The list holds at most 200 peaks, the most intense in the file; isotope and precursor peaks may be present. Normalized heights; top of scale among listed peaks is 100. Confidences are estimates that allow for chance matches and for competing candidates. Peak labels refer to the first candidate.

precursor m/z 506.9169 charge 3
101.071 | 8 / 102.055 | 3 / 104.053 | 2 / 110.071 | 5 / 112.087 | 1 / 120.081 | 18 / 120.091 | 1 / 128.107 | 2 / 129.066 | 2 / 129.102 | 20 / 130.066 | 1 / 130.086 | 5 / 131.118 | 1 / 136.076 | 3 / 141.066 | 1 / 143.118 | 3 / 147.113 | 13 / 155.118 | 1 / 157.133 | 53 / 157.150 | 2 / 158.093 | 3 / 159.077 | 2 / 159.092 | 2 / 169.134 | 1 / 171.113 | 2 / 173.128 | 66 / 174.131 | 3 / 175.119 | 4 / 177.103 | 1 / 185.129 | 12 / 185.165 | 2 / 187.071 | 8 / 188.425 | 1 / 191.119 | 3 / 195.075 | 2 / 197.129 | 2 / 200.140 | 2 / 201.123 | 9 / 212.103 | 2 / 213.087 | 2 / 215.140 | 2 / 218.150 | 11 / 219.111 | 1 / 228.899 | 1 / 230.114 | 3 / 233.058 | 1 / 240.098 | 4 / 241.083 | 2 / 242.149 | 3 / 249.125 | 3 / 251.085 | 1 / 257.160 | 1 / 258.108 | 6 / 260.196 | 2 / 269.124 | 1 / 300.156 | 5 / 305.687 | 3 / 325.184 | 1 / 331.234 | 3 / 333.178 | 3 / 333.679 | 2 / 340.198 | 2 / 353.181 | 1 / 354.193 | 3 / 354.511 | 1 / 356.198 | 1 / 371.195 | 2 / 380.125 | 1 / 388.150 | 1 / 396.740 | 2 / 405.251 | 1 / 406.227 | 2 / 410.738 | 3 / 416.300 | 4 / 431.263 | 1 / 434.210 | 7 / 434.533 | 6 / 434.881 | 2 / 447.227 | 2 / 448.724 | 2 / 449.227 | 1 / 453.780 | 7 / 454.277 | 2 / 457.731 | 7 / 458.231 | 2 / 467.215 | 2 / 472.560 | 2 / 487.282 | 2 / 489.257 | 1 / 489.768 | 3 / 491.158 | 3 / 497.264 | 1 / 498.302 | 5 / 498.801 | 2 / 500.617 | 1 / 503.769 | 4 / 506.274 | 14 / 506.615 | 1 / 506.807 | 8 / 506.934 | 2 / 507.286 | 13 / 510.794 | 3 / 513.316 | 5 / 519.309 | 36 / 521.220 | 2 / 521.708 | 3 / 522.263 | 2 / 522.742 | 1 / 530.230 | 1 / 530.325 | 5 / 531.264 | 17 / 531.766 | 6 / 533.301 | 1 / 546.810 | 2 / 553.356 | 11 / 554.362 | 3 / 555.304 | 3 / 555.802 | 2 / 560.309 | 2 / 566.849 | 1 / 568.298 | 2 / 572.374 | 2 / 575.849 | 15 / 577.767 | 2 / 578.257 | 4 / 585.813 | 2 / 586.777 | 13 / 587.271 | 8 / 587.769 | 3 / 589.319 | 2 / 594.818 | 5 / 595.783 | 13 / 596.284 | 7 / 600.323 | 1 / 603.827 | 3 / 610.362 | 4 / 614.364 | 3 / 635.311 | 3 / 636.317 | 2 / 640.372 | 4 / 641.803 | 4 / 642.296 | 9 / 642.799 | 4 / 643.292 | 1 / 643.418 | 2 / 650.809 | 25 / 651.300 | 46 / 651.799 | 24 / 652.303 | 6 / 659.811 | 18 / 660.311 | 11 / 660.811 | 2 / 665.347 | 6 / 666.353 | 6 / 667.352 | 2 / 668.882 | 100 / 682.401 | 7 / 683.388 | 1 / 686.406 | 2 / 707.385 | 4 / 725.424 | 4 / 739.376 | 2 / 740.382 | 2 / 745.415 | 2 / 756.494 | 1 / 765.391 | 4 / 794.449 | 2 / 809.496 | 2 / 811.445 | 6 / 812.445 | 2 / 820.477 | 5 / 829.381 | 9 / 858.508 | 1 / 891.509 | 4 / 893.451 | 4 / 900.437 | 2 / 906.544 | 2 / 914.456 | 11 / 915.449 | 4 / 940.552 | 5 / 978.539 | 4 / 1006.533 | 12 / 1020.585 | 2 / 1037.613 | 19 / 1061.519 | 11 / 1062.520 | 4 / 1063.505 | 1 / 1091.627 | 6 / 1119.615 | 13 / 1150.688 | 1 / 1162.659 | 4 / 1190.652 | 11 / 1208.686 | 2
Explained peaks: immonium Q = 101.071, immonium E = 102.055, immonium H = 110.071, immonium R-NH3 = 112.087, immonium F = 120.081, y(1)-H2O = 129.102, y(1)-NH3 = 130.086, y(1) = 147.113, a(2) = 173.128, a(2) iso1 = 174.131, y(3)-NH3++ = 200.140, b(2) = 201.123, y(2) = 260.196, internal-EFC = 380.125, y(6)++ = 406.227, y(3) = 416.300, y(7)-H2O++ = 448.724, y(7)-H2O++ iso1 = 449.227, y(7)++ = 457.731, y(7)++ iso1 = 458.231, y(8)-H2O++ = 522.263, y(8)-NH3++ = 522.742, y(8)++ = 531.264, y(8)++ iso1 = 531.766, y(4) = 553.356, y(4) iso1 = 554.362, y(9)-H2O++ = 586.777, y(9)-NH3++ = 587.271, y(9)-NH3++ iso1 = 587.769, y(9)++ = 595.783, y(9)++ iso1 = 596.284, y(10)-H2O++ = 650.809, y(10)-NH3++ = 651.300, y(10)-NH3++ iso1 = 651.799, y(10)-NH3++ iso2 = 652.303, y(10)++ = 659.811, y(10)++ iso1 = 660.311, y(10)++ iso2 = 660.811, y(5) = 682.401, y(6) = 811.445, y(6) iso1 = 812.445, y(7) = 914.456, y(8) = 1061.519, y(8) iso1 = 1062.520
Interpretation: SLQEFCEEHRLK
Assignment confidence: confident
Calculated mass: 1517.7297 Da; Precursor mass error: -0.5 ppm; Explained intensity: 39%; Bond coverage: 10 of 11; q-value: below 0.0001; Species: Akkermansia muciniphila; Neutral mass: 1517.729 Da; Stretches of unproven order: S1-L2
Looks chimeric with: AIGELPPRDQLLAK, charge 3, m/z 507.63; its peaks: b(2) = 185.129, y(2) = 218.150, b(3) = 242.149, y(3) = 331.234, b(4) = 371.195, y(5) = 572.374, y(8) = 940.552, y(9) = 1037.613, y(10) = 1150.688, b(11) = 1190.652

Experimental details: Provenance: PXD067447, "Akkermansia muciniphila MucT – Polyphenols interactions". The sample comes from Akkermansia muciniphila ATCC BAA-835. Experimental condition: strain: MucT (ATCC BAA-835); material: cells; medium: basal medium; treatment: vehicle control; time: 12 h. The digesting enzyme was trypsin. Setup: Orbitrap Exploris 480, HCD.